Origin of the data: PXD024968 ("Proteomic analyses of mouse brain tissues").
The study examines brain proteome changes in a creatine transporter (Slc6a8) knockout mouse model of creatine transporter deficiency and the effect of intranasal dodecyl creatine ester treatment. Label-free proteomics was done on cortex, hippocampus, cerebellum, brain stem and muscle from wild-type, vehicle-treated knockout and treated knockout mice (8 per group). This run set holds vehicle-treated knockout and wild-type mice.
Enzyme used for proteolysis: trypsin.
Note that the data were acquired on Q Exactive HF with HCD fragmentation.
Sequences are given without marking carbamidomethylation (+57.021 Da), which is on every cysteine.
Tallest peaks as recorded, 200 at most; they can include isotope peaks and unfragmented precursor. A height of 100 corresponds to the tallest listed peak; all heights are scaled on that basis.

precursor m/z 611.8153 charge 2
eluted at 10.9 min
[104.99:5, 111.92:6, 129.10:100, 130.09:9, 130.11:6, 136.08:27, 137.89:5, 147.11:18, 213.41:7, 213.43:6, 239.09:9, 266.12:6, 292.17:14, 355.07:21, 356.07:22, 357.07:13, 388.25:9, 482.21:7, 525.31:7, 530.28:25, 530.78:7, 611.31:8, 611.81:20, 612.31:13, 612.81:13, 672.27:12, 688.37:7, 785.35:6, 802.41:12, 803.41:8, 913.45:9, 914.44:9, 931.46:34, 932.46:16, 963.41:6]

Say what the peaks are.
y_1 +K (147.11); y_3 +QI (388.25); y_4 +H (525.31); y_5 +Y (688.37); y_6 +N (802.41); y_7 +E (931.46); y_8++ +K (530.28); b_2 +YK (292.17); b_7 (963.41); b_7++ (482.21); y_1-H2O (129.10); y_1-NH3 (130.09); y_7-H2O (913.45); y_7-NH3 (914.44); parent++ (611.81); int(HQ) (266.12); Y immonium (136.08); y_1-H2O M+1 (130.11); y_8++ M+1 (530.78); parent++ M+1 (612.31); parent++ M+2 (612.81); y_6 M+1 (803.41); y_7 M+1 (932.46)

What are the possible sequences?
YKENYHQIK
Reliability: 99%
Other possibilities: nothing close

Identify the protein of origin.
Nebulin (Neb, A0A571BF58), residues 5393 to 5401.

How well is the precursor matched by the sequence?
Error +1.5 ppm vs. calculated m/z 611.8144.

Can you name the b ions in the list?
b2 and b7.

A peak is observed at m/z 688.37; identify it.
What appears at m/z 688.37 is y_5, namely the last 5 residues (YHQIK), charge 1+.